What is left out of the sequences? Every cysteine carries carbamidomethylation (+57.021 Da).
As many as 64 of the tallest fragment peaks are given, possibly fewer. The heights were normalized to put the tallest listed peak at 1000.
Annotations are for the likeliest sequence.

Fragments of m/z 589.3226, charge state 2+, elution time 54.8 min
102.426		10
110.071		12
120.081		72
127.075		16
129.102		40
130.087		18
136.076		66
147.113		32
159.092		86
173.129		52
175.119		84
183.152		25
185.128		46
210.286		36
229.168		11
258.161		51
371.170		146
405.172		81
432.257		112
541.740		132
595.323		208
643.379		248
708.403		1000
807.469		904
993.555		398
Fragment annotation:
708.403,y6+
807.469,y7+
993.555,y8+
595.323,y5+
371.170,b3+
432.257,y4+
159.092,immonium W
175.119,y1+
136.076,immonium Y
Peptide: SPWVLYVSAR 0.99
Elemental formula: C56H84N14O14
Calculated monoisotopic mass: 1176.6291 Da
From protein: Uncharacterized protein (CHLRE_17g712300v5, A0A2K3CPR2)
Precursor neutral mass: 1176.631 Da

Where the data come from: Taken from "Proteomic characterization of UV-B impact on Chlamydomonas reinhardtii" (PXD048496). This one is from Chlamydomonas reinhardtii. The protease used was trypsin. Data were collected on Q Exactive HF.